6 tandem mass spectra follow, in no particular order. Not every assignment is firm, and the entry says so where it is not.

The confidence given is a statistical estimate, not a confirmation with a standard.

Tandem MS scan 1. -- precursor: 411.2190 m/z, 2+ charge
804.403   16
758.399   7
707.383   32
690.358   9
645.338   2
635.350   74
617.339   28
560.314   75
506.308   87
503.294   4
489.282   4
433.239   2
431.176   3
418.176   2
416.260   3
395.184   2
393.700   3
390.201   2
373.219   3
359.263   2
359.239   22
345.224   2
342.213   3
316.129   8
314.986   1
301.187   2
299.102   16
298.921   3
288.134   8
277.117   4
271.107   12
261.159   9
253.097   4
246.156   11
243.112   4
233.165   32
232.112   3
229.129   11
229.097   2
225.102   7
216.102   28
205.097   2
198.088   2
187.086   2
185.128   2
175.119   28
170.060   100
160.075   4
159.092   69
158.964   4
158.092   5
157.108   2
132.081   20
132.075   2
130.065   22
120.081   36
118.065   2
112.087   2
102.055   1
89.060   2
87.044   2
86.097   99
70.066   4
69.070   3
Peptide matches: unassigned

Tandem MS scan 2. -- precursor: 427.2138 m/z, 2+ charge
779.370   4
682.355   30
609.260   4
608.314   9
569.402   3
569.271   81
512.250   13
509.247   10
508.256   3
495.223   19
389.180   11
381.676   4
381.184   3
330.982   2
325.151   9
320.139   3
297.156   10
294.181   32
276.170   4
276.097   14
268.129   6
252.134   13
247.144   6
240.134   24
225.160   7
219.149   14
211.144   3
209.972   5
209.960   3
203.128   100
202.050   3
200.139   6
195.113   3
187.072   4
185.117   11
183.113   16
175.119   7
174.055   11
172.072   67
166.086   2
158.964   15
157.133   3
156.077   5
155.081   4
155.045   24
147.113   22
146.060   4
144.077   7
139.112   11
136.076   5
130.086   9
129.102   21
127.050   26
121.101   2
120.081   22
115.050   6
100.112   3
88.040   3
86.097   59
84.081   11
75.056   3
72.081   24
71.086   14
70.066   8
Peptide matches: unassigned

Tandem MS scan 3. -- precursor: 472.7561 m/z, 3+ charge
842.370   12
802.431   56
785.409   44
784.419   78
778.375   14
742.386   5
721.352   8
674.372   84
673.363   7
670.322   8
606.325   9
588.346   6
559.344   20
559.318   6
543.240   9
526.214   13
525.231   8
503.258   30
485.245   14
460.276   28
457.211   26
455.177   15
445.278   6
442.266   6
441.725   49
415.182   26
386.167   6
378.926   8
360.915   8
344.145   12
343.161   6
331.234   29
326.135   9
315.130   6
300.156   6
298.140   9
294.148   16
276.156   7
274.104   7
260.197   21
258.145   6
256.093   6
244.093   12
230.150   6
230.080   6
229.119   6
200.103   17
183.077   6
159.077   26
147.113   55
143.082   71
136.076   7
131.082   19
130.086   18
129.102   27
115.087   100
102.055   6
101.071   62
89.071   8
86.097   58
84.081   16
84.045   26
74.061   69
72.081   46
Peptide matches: no confident match

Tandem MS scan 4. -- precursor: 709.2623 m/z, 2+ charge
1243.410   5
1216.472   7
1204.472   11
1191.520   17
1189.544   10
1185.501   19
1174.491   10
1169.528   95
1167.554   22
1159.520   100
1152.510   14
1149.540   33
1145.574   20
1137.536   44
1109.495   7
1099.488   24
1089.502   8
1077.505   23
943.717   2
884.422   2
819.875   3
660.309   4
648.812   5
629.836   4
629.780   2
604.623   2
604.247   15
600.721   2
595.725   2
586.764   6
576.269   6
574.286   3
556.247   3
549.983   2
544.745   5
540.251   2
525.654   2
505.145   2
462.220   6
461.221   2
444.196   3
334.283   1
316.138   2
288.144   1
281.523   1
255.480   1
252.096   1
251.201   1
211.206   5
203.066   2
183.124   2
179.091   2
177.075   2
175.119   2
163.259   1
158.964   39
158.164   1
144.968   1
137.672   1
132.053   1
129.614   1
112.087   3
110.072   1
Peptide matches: no peptide assigned

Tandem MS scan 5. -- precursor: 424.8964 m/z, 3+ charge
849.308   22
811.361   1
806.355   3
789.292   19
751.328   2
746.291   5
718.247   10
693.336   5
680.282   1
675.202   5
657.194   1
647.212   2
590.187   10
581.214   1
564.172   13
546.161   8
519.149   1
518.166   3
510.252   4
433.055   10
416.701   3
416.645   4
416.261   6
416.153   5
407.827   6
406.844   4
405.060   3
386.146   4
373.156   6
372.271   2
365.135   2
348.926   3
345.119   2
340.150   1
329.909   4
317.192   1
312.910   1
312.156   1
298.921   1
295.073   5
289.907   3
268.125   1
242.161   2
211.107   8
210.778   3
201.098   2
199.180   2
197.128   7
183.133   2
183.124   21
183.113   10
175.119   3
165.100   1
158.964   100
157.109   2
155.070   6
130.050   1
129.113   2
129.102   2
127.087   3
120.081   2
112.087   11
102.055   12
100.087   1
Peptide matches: no peptide assigned

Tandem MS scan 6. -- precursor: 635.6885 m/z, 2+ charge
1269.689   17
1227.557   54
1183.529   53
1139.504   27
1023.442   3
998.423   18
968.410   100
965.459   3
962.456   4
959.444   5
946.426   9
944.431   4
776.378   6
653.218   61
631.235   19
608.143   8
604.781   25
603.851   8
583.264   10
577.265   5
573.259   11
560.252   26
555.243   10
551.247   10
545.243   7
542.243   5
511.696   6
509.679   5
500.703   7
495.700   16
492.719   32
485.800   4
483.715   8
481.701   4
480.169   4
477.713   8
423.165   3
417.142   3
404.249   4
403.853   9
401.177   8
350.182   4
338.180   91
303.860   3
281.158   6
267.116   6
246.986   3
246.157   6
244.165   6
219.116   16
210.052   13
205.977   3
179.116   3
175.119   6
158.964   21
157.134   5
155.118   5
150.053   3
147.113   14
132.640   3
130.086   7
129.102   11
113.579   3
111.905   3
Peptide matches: unidentified

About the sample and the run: The sample was sourced from Nitrososphaera viennensis EN76. The digestion used trypsin. The data come from Q Exactive HF. Where isotope peaks gave a fragment's charge, it was converted to its singly charged m/z.